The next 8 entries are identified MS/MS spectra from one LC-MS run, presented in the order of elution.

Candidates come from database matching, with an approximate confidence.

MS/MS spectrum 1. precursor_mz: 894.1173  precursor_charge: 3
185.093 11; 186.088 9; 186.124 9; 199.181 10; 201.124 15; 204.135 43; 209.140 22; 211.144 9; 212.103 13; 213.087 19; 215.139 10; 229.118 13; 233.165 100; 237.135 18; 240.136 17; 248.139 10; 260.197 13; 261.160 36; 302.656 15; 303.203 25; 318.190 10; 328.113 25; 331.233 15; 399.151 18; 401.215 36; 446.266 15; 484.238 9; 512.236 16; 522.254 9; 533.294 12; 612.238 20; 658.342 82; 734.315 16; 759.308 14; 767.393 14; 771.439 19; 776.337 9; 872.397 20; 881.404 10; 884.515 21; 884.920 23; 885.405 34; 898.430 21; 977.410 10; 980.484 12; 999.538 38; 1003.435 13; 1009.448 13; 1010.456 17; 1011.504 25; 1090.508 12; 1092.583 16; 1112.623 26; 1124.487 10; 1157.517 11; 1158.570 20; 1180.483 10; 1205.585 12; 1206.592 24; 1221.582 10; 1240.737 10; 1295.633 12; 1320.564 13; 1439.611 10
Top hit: FIETTKDC[+57.0215]EWEKIDLLPDDALK at M+1, very high
Bonds covered: 12 of 21; Source protein: UTP--glucose-1-phosphate uridylyltransferase (EmuJ_000843500, A0A068Y7S5); Protein's organism: Echinococcus multilocularis; Measured neutral mass: 2679.330 Da (M+1 peak)
Fragment assignments: 260.197 [y2]; 331.233 [y3]; 446.266 [y4]; 658.342 [y6]; 771.439 [y7]; 884.515 [y8]; 999.538 [y9]; 1112.623 [y10]; 1240.737 [y11]; 980.484 [y16(2+)]; 261.160 [b2]; 1124.487 [b9]; 1439.611 [b11]; 898.430 [b14(2+)]; 1011.504 [b16(2+)]; 233.165 [a2]; 328.113 [PDD internal]; 399.151 [PDDA internal]; 512.236 [PDDAL internal]

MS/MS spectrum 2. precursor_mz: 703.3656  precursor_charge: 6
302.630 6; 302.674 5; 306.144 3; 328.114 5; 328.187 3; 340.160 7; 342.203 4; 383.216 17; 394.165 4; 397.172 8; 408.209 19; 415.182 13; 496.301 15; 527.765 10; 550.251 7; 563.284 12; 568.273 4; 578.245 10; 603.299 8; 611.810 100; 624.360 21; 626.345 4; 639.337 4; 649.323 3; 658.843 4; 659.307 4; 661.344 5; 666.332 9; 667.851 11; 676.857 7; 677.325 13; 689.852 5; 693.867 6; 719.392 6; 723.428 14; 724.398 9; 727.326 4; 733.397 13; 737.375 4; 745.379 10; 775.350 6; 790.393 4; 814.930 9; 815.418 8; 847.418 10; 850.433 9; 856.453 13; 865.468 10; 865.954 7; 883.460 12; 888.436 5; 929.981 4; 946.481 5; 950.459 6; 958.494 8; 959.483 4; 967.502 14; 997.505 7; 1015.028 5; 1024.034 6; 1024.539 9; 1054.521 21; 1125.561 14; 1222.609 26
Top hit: LVDKEVITHDTTLYTFGLPSTEYVLGVPAGNC[+57.0215]VQLHAR at M+1, very high
Bonds covered: 17 of 37; Source protein: NADH cytochrome b5 reductase 3 (EmuJ_000865900, A0A068YCN9); Protein's organism: Echinococcus multilocularis; Measured neutral mass: 4214.150 Da (M+1 peak)
Fragment assignments: 383.216 [y3]; 496.301 [y4]; 624.360 [y5]; 723.428 [y6]; 883.460 [y7]; 997.505 [y8]; 1054.521 [y9]; 527.765 [y9(2+)]; 1125.561 [y10]; 563.284 [y10(2+)]; 1222.609 [y11]; 611.810 [y11(2+)]; 408.209 [y11(3+)]; 661.344 [y12(2+)]; 689.852 [y13(2+)]; 328.187 [b3]; 676.857 [b12(2+)]; 733.397 [b13(2+)]; 814.930 [b14(2+)]; 967.502 [b17(2+)]; 1024.034 [b18(2+)]; 603.299 [y11-17(2+)]; 667.851 [b12-18(2+)]; 724.398 [b13-18(2+)]; 856.453 [b15-18(2+)]; 929.981 [b16-18(2+)]; 958.494 [b17-18(2+)]; 306.144 [TFG internal]; 340.160 [PAGN internal]; 342.203 [EVI internal]; 415.182 [PSTE internal]; 578.245 [PSTEY internal]; 1024.539 [b18(2+) isotope]

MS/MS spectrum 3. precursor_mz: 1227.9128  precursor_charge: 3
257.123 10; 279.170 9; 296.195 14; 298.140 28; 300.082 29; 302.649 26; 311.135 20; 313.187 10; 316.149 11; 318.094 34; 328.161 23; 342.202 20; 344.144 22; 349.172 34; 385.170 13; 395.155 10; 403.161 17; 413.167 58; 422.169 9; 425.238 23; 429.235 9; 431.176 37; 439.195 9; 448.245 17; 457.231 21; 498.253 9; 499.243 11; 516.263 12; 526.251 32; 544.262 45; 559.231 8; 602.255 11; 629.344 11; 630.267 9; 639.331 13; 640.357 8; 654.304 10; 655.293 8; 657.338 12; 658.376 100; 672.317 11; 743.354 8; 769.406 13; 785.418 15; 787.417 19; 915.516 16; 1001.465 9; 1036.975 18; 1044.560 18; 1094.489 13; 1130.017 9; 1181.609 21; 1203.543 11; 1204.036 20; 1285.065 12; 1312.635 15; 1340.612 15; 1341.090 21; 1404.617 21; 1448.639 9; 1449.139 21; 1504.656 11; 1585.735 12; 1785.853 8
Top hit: LLDDSLQAQQYFADASEAESWMHEKEPLVDSK at M+1, high
Bonds covered: 20 of 31; Source protein: Spectrin alpha actinin (EmuJ_000151600, A0A087VZH0); Protein's organism: Echinococcus multilocularis; Measured neutral mass: 3680.717 Da (M+1 peak)
Fragment assignments: 349.172 [y3]; 448.245 [y4]; 658.376 [y6]; 787.417 [y7]; 915.516 [y8]; 1044.560 [y9]; 1181.609 [y10]; 1312.635 [y11]; 1785.853 [y15]; 1001.465 [y17(2+)]; 1036.975 [y18(2+)]; 1094.489 [y19(2+)]; 1130.017 [y20(2+)]; 1203.543 [y21(2+)]; 1285.065 [y22(2+)]; 1448.639 [y25(2+)]; 342.202 [b3]; 457.231 [b4]; 544.262 [b5]; 657.338 [b6]; 785.418 [b7]; 640.357 [y6-18]; 769.406 [y7-18]; 1340.612 [y23-17(2+)]; 1404.617 [y24-17(2+)]; 526.251 [b5-18]; 639.331 [b6-18]; 429.235 [a4]; 516.263 [a5]; 257.123 [QQ internal]; 298.140 [DSL-18 internal]; 300.082 [DDS-18 internal]; 313.187 [LQA internal]; 316.149 [DSL internal]; 318.094 [DDS internal]; 328.161 [QAQ internal]; 344.144 [LDD internal]; 403.161 [ESW internal]; 425.238 [PLVD internal]; 431.176 [LDDS internal]; 439.195 [QYF internal]; 1204.036 [y21(2+) isotope]; 1449.139 [y25(2+) isotope]

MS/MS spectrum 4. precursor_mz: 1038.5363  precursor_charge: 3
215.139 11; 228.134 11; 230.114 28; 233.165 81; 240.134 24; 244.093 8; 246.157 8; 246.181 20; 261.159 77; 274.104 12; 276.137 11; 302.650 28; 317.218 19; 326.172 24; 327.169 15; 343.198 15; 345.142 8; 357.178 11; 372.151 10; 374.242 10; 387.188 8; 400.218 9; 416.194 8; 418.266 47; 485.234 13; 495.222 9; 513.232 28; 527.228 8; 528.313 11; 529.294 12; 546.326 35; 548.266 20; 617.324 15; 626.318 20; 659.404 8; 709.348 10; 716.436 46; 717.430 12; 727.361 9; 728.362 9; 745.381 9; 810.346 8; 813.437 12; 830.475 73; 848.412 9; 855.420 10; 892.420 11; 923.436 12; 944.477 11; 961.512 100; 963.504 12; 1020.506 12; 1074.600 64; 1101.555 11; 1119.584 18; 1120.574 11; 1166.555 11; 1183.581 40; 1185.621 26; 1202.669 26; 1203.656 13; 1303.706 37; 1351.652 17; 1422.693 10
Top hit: FIINEQM[+15.9949]KYPAASGELTQLMNGIQTAVK at M+2, very high
Bonds covered: 21 of 27; Measured neutral mass: 3112.587 Da (M+2 peak)
Fragment assignments: 246.181 [y2]; 317.218 [y3]; 418.266 [y4]; 546.326 [y5]; 659.404 [y6]; 716.436 [y7]; 830.475 [y8]; 961.512 [y9]; 1074.600 [y10]; 1202.669 [y11]; 1303.706 [y12]; 261.159 [b2]; 374.242 [b3]; 617.324 [b5]; 745.381 [b6]; 892.420 [b7]; 1020.506 [b8]; 1183.581 [b9]; 1351.652 [b11]; 1422.693 [b12]; 848.412 [b15(2+)]; 528.313 [y5-18]; 529.294 [y5-17]; 813.437 [y8-17]; 944.477 [y9-17]; 1185.621 [y11-17]; 728.362 [b6-17]; 1119.584 [b9-64]; 1166.555 [b9-17]; 233.165 [a2]; 215.139 [LT internal]; 228.134 [IN internal]; 230.114 [TQ internal]; 240.134 [PAA internal]; 244.093 [NE internal]; 274.104 [SGE internal]; 276.137 [M[+15.9949]K internal]; 327.169 [PAAS internal]; 343.198 [LTQ internal]; 345.142 [ASGE internal]; 357.178 [INE internal]; 372.151 [NEQ internal]; 387.188 [SGEL internal]; 400.218 [GIQT internal]; 416.194 [LMNG internal]; 485.234 [INEQ internal]; 513.232 [PAASGE internal]

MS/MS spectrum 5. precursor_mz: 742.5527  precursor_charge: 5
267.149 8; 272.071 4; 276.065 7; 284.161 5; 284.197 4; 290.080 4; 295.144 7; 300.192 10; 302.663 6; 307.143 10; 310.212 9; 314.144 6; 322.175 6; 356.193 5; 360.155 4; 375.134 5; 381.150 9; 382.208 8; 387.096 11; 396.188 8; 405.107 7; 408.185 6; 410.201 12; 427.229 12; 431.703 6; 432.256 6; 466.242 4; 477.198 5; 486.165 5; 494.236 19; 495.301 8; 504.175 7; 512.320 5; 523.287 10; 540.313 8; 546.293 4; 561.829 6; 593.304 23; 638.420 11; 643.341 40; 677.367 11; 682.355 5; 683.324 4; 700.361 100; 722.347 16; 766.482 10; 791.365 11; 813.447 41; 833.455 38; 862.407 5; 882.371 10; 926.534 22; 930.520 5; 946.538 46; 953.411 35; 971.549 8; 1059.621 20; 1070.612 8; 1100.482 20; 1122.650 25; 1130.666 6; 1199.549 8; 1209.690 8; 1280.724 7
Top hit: GHADIVEC[+57.0215]AFVEC[+57.0215]DVAETEFFASPVLLGPNGVEK at M+2, high
Bonds covered: 16 of 33; Measured neutral mass: 3707.727 Da (M+2 peak)
Fragment assignments: 546.293 [y5]; 643.341 [y6]; 322.175 [y6(2+)]; 700.361 [y7]; 813.447 [y8]; 926.534 [y9]; 1122.650 [y11]; 561.829 [y11(2+)]; 1209.690 [y12]; 1280.724 [y13]; 381.150 [b4]; 494.236 [b5]; 593.304 [b6]; 722.347 [b7]; 882.371 [b8]; 953.411 [b9]; 1100.482 [b10]; 1199.549 [b11]; 682.355 [y7-18]; 466.242 [a5]; 267.149 [FF-28 internal]; 272.071 [EC[+57.0215]-18 internal]; 276.065 [C[+57.0215]D internal]; 284.161 [SPV internal]; 284.197 [LLG internal]; 290.080 [EC[+57.0215] internal]; 295.144 [FF internal]; 310.212 [PVL internal]; 375.134 [C[+57.0215]DV internal]; 382.208 [LGPN internal]; 387.096 [EC[+57.0215]D-18 internal]; 405.107 [EC[+57.0215]D internal]; 504.175 [VEC[+57.0215]D internal]

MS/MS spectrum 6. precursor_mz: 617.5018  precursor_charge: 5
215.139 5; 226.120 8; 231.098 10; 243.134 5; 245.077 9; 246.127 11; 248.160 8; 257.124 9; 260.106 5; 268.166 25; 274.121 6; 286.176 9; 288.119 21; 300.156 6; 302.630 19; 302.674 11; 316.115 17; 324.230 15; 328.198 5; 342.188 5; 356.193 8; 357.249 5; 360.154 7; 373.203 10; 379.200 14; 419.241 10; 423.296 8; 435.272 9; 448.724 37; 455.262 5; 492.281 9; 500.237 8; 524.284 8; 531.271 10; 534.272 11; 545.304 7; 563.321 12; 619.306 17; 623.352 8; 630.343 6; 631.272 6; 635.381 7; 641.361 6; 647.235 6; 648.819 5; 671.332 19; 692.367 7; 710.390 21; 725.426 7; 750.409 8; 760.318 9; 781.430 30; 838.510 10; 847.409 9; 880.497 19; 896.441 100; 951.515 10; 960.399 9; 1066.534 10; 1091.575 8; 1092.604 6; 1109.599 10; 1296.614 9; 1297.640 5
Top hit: AIDEAMEAEMPLIVC[+57.0215]ITEGIPQHDMIR at M+1, high
Bonds covered: 11 of 26; Source protein: Succinate--CoA ligase [ADP/GDP-forming] subunit alpha, mitochondrial (EmuJ_001199000, A0A068XYV5); Protein's organism: Echinococcus multilocularis; Measured neutral mass: 3082.473 Da (M+1 peak)
Fragment assignments: 419.241 [y3]; 534.272 [y4]; 671.332 [y5]; 896.441 [y7]; 448.724 [y7(2+)]; 1066.534 [y9]; 356.193 [y9(3+)]; 1296.614 [y11]; 648.819 [y11(2+)]; 300.156 [b3]; 500.237 [b5]; 631.272 [b6]; 760.318 [b7]; 960.399 [b9]; 268.166 [GIP internal]; 288.119 [TEG internal]; 316.115 [DEA internal]; 324.230 [PLI internal]; 423.296 [PLIV internal]

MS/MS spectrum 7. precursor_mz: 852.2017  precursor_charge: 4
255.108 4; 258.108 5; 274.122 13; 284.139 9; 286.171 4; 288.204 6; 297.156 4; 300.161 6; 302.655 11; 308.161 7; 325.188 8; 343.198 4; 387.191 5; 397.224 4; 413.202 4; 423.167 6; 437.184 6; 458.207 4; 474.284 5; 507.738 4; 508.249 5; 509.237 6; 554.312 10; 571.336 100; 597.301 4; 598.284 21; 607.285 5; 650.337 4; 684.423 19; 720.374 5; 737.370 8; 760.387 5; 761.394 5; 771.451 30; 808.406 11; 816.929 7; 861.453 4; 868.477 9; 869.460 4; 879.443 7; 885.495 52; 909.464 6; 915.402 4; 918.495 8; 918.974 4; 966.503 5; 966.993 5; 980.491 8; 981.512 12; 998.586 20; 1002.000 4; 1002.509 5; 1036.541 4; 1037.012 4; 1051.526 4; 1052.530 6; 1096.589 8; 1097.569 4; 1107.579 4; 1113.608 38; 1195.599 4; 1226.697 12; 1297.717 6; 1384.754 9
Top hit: QTISNAC[+57.0215]GTVAILHALANNASALDLNSLPWLR at M+1, high
Bonds covered: 13 of 31; Source protein: Ubiquitin carboxyl-terminal hydrolase (EmuJ_001029600, A0A068YDF7); Protein's organism: Echinococcus multilocularis; Measured neutral mass: 3404.778 Da (M+1 peak)
Fragment assignments: 288.204 [y2]; 474.284 [y3]; 571.336 [y4]; 286.171 [y4(2+)]; 684.423 [y5]; 771.451 [y6]; 885.495 [y7]; 998.586 [y8]; 1113.608 [y9]; 1226.697 [y10]; 1297.717 [y11]; 1384.754 [y12]; 343.198 [b3]; 861.453 [b17(2+)]; 554.312 [y4-17]; 868.477 [y7-17]; 1096.589 [y9-17]; 869.460 [y16-17(2+)]; 325.188 [b3-18]; 413.202 [b4-17]; 597.301 [b6-18]; 598.284 [b6-17]; 915.402 [b9-18]; 760.387 [b15-18(2+)]; 816.929 [b16-18(2+)]; 909.464 [b18-18(2+)]; 966.503 [b19-18(2+)]; 966.993 [b19-17(2+)]; 1002.000 [b20-18(2+)]; 1002.509 [b20-17(2+)]; 1195.599 [b24-17(2+)]; 284.139 [PW internal]; 397.224 [LPW internal]

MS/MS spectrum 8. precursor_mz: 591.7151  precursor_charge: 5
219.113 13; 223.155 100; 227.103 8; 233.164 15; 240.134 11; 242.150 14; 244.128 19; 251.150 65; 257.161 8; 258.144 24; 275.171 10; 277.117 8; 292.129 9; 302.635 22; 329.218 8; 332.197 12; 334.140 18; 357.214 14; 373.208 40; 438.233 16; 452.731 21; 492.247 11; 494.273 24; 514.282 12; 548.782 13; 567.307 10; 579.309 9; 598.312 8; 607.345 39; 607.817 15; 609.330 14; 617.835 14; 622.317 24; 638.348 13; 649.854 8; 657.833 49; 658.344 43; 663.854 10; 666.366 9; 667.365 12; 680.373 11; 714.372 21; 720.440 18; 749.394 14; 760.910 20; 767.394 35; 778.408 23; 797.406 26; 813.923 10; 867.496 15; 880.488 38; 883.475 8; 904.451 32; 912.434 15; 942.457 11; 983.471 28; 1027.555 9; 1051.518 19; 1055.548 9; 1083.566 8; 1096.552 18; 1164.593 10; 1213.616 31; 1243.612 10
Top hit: TPDRPLSLFEGLAGAIAFLADMRHPEK at M+2, very high
Bonds covered: 15 of 26; Source protein: Lanc protein (EmuJ_001073250, A0A068YE30); Protein's organism: Echinococcus multilocularis; Measured neutral mass: 2953.539 Da (M+2 peak)
Fragment assignments: 373.208 [y3]; 666.366 [y5]; 797.406 [y6]; 912.434 [y7]; 983.471 [y8]; 1096.552 [y9]; 548.782 [y9(2+)]; 1243.612 [y10]; 622.317 [y10(2+)]; 657.833 [y11(2+)]; 714.372 [y12(2+)]; 778.408 [y14(2+)]; 813.923 [y15(2+)]; 680.373 [b6]; 880.488 [b8]; 1027.555 [b9]; 514.282 [b9(2+)]; 1213.616 [b11]; 663.854 [b12(2+)]; 258.144 [y2-18]; 749.394 [b7-18]; 598.312 [b11-18(2+)]; 242.150 [GLA internal]; 332.197 [IAF internal]; 334.140 [FEG internal]; 667.365 [y5 isotope]

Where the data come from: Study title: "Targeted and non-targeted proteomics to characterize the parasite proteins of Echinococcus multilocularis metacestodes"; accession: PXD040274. Sample: Echinococcus multilocularis. Sample details: material: metacestode vesicle tissue; method: nanoLC C18, Q Exactive, data-dependent label-free. Proteolytic enzyme: trypsin. Fragmentation used: HCD.